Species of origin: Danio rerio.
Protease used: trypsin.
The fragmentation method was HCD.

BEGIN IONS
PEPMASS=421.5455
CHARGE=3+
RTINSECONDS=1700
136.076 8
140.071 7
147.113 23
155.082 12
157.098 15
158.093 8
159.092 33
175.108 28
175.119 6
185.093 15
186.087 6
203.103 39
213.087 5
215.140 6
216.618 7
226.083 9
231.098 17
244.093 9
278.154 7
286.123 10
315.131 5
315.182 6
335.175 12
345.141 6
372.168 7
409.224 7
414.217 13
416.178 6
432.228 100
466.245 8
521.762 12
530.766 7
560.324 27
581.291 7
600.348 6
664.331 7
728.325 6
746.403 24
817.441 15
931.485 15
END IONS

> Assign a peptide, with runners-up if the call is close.
TTENAWKPGMK (almost certain)

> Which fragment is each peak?
y1 147.113 | int. PG 155.082 | int. NA-CO 158.093 | imm. W 159.092 | a2 175.108 | b2-H2O 185.093 | int. NA 186.087 | b2 203.103 | int. TE-H2O 213.087 | y4++ 216.618 | int. EN-H2O 226.083 | int. TE 231.098 | int. EN 244.093 | y2 278.154 | int. PGM 286.123 | int. ENA 315.131 | int. WK 315.182 | y3 335.175 | int. TEN 345.141 | int. NAW 372.168 | y7++ 409.224 | y4-H2O 414.217 | int. TENA 416.178 | y4 432.228 | y8++ 466.245 | y9-H2O++ 521.762 | y9++ 530.766 | y5 560.324 | y10++ 581.291 | y6 746.403 | y7 817.441 | y8 931.485